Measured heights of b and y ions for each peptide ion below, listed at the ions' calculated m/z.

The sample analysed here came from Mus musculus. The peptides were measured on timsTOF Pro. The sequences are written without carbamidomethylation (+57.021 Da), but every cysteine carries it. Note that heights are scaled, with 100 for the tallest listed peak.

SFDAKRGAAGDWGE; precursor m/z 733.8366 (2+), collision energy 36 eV
[350.13,82%] "b3"
[391.16,85%] "y3"
[549.27,84%] "b5"
[563.21,84%] "y5"
[634.25,86%] "y6"
[705.28,71%] "y7"
[705.37,26%] "b6"
[762.31,52%] "y8"
[762.39,47%] "b7"
[833.43,52%] "b8"
[904.46,59%] "b9"
[918.41,100%] "y9"
[961.48,27%] "b10"
[1076.51,85%] "b11"

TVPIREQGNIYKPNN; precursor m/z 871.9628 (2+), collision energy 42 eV
[344.16,100%] "y3"
[472.25,56%] "y4"
[567.36,60%] "b5"
[635.31,33%] "y5"
[696.40,42%] "b6"
[995.53,40%] "b9"

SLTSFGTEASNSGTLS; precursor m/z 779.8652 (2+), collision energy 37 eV
[302.17,46%] "b3"
[377.20,59%] "y4"
[389.20,100%] "b4"
[464.24,61%] "y5"
[536.27,46%] "b5"
[578.28,71%] "y6"
[593.29,46%] "b6"
[665.31,48%] "y7"
[694.34,11%] "b7"
[736.35,95%] "y8"
[823.38,77%] "b8"
[894.42,57%] "b9"
[966.44,29%] "y10"
[981.45,72%] "b10"
[1023.46,27%] "y11"
[1095.50,27%] "b11"

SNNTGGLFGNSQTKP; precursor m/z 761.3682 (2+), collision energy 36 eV
[316.13,51%] "b3"
[345.21,84%] "y3"
[417.17,55%] "b4"
[473.27,63%] "y4"
[531.22,37%] "b6"
[560.30,54%] "y5"
[644.30,51%] "b7"
[674.35,22%] "y6"
[731.37,100%] "y7"
[791.37,54%] "b8"
[848.39,25%] "b9"
[878.44,69%] "y8"
[962.43,29%] "b10"
[991.52,41%] "y9"
[1048.54,38%] "y10"
[1049.46,62%] "b11"

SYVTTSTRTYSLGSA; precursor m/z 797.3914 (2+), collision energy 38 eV
[347.19,49%] "y4"
[350.17,51%] "b3"
[434.22,52%] "y5"
[451.22,43%] "b4"
[552.27,100%] "b5"
[597.29,35%] "y6"
[698.34,31%] "y7"
[854.44,36%] "y8"
[896.45,14%] "b8"
[955.48,23%] "y9"
[997.49,16%] "b9"
[1042.52,74%] "y10"

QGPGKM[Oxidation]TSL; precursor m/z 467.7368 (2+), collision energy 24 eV
[320.18,17%] "y3"
[340.16,18%] "b4"
[467.22,25%] "y4"
[468.26,20%] "b5"
[595.31,10%] "y5"
[615.29,13%] "b6"
[652.33,12%] "y6"
[716.34,23%] "b7"
[749.39,100%] "y7"
[803.37,18%] "b8"
[806.41,33%] "y8"

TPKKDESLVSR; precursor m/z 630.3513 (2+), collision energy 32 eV
[327.20,42%] "b3"
[455.30,63%] "b4"
[561.34,32%] "y5"
[690.38,48%] "y6"
[699.37,17%] "b6"
[805.41,52%] "y7"
[933.50,100%] "y8"
[1061.59,33%] "y9"

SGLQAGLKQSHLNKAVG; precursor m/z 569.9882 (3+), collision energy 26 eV
[386.20,49%] "b4"
[413.23,38%] "y8^2"
[457.24,37%] "b5"
[477.26,56%] "y9^2"
[485.77,58%] "b10^2"
[488.28,42%] "y5"
[514.26,29%] "b6"
[541.31,73%] "y10^2"
[554.30,24%] "b11^2"
[597.85,28%] "y11^2"
[601.37,23%] "y6"
[626.36,48%] "y12^2"
[627.35,11%] "b7"
[661.88,78%] "y13^2"
[667.86,34%] "b13^2"
[725.91,48%] "y14^2"
[731.91,24%] "b14^2"
[738.43,29%] "y7"
[767.43,100%] "b15^2"
[782.45,38%] "y15^2"
[810.96,46%] "y16^2"
[825.46,7%] "y8"
[883.50,24%] "b9"
[970.53,32%] "b10"

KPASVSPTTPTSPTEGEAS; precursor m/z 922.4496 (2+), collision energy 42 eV
[363.15,41%] "y4"
[483.29,60%] "b5"
[492.19,46%] "y5"
[570.32,74%] "b6"
[690.29,100%] "y7"
[768.43,36%] "b8"
[777.33,17%] "y8"
[869.47,46%] "b9"
[975.43,26%] "y10"
[1067.57,60%] "b11"
[1076.47,66%] "y11"

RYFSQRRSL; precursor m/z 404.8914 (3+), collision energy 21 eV
[320.17,47%] "b2"
[341.67,100%] "b5^2"
[375.24,43%] "y3"
[419.72,98%] "b6^2"
[447.25,39%] "y7^2"
[467.24,34%] "b3"
[528.78,77%] "y8^2"
[531.34,68%] "y4"
[541.29,35%] "b8^2"
[554.27,52%] "b4"
[682.33,53%] "b5"
[893.50,16%] "y7"

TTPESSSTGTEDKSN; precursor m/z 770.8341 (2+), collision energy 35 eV
[348.19,46%] "y3"
[429.20,82%] "b4"
[516.23,60%] "b5"
[693.30,52%] "y6"
[750.33,100%] "y7"
[848.36,47%] "b9"
[851.37,11%] "y8"
[938.41,42%] "y9"
[949.41,38%] "b10"
[1025.44,11%] "y10"

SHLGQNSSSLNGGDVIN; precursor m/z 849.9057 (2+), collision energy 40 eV
[338.18,82%] "b3"
[460.24,56%] "y4"
[523.26,68%] "b5"
[574.28,65%] "y6"
[637.31,72%] "b6"
[688.33,28%] "y7"
[724.34,24%] "b7"
[801.41,100%] "y8"
[811.37,70%] "b8"
[898.40,62%] "b9"
[975.47,87%] "y10"
[1011.49,65%] "b10"